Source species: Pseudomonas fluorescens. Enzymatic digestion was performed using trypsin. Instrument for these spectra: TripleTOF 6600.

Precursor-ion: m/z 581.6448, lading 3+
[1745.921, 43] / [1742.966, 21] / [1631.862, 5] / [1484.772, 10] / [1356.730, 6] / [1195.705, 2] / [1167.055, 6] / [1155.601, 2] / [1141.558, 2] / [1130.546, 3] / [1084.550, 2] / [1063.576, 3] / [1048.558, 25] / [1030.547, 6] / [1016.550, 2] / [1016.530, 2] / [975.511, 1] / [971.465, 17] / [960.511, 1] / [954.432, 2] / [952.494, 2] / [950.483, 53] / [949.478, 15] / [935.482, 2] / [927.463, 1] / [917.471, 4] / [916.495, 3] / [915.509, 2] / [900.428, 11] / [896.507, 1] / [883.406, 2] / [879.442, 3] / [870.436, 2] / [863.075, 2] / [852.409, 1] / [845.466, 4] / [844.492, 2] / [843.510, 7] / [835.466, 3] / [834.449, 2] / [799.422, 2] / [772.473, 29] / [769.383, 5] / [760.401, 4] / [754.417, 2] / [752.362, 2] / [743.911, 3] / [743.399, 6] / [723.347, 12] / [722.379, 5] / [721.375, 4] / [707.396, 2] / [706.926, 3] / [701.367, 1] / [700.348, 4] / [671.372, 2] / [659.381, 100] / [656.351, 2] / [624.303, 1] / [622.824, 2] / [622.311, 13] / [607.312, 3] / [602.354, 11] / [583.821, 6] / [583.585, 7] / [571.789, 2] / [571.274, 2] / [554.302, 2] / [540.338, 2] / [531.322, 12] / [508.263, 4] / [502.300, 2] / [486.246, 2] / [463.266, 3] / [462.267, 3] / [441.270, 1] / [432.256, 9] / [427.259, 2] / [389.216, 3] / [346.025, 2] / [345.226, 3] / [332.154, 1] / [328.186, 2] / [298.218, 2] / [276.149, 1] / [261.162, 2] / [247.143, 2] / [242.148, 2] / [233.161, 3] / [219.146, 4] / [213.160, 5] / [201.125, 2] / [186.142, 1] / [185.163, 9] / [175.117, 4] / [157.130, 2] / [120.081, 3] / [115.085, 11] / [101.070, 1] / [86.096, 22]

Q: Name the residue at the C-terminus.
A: Arginine, R.

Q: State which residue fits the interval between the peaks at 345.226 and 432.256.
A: Gap: 87.030 | Match: serine (S) | Residue mass: 87.032

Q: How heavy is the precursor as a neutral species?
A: Taking the proton mass 1.00728 off the m/z and then multiplying by 3 gives 1741.913 Da.

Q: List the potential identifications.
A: ALLAGNDNMALGAVSAVR, probability 0.99

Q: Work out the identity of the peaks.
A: 175.117 -> y1 +R, 345.226 -> y3 +AV, 432.256 -> y4 +S, 531.322 -> y5 +V, 602.354 -> y6 +A, 659.381 -> y7 +G, 772.473 -> y8 +L, 843.510 -> y9 +A, 723.347 -> y15^2, 298.218 -> b3 +ALL, 769.383 -> b8, 900.428 -> b9 +M, 971.465 -> b10 +A, 1084.550 -> b11 +L, 1141.558 -> b12 +G, 752.362 -> b8-17, 883.406 -> b9-17, 954.432 -> b10-17, 242.148 -> int LAG, 86.096 -> immonium L/I
Another precursor seems to contribute: VIDLVC[+57.0215]PFAK/2 at m/z 581.32, with 213.160 -> b2, 328.186 -> b3, 441.270 -> b4, 540.338 -> b5, 721.375 -> y6, 834.449 -> y7, 949.478 -> y8